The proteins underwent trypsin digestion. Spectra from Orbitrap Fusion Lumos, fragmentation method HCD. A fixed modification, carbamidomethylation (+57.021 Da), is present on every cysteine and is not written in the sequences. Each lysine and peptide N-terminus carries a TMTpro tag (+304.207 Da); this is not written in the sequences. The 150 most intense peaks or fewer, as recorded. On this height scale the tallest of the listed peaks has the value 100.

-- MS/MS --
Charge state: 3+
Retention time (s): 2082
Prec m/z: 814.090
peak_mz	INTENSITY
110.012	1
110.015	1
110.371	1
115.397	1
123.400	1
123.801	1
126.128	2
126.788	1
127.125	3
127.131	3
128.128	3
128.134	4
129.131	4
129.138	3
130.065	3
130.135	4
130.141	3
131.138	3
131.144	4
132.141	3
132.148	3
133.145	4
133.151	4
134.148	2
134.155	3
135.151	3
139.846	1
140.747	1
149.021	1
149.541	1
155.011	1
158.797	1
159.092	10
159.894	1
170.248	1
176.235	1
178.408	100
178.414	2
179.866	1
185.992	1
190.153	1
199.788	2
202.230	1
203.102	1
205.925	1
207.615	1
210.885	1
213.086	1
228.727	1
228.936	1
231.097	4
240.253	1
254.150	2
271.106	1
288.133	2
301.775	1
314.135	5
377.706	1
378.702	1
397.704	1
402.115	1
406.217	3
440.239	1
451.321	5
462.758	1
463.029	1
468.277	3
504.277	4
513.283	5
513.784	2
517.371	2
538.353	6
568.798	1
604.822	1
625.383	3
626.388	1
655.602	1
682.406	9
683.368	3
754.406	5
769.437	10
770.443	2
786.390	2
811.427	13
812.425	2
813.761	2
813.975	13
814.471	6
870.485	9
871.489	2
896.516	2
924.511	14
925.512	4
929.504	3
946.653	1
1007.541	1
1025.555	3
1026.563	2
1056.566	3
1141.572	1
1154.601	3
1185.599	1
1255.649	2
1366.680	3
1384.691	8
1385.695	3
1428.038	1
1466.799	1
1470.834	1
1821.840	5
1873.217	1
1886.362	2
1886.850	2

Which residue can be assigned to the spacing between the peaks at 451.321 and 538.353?
A gap of 87.032 fits serine (S), residue mass 87.032.

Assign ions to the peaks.
tag reporter (126.128) | tag reporter (127.125) | tag reporter (127.131) | tag reporter (128.128) | tag reporter (128.134) | tag reporter (129.131) | tag reporter (129.138) | tag reporter (130.135) | tag reporter (130.141) | tag reporter (131.138) | tag reporter (131.144) | tag reporter (132.141) | tag reporter (132.148) | tag reporter (133.145) | tag reporter (133.151) | tag reporter (134.148) | tag reporter (134.155) | tag reporter (135.151) | imm. W (159.092) | y1 (451.321) | b1 (468.277) | y2 (538.353) | y3 (625.383) | y3 M+1 (626.388) | y4 (682.406) | b3 (683.368) | b4 (754.406) | y5 (769.437) | y5 M+1 (770.443) | b5 (811.427) | b5 M+1 (812.425) | y6 (870.485) | y6 M+1 (871.489) | a6 (896.516) | b6 (924.511) | b6 M+1 (925.512) | b7-H2O (1007.541) | b7 (1025.555) | b7 M+1 (1026.563) | y7 (1056.566) | b8 (1154.601) | y8 (1185.599) | b9 (1255.649) | b10-H2O (1366.680) | b10 (1384.691) | b10 M+1 (1385.695)

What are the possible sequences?
YSQAGITETEWTSGSSK (0.99)

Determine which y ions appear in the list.
y1, y2, y3, y4, y5, y6, y7 and y8.

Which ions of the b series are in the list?
b1, b3, b4, b5, b6, b7, b8, b9 and b10.

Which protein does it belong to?
Lamina-associated polypeptide 2, isoforms beta/gamma (TMPO, P42167), residues 223 to 239.

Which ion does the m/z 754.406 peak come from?
The peak at m/z 754.406 belongs to b4, i.e. the first 4 residues (YSQA), charge 1+.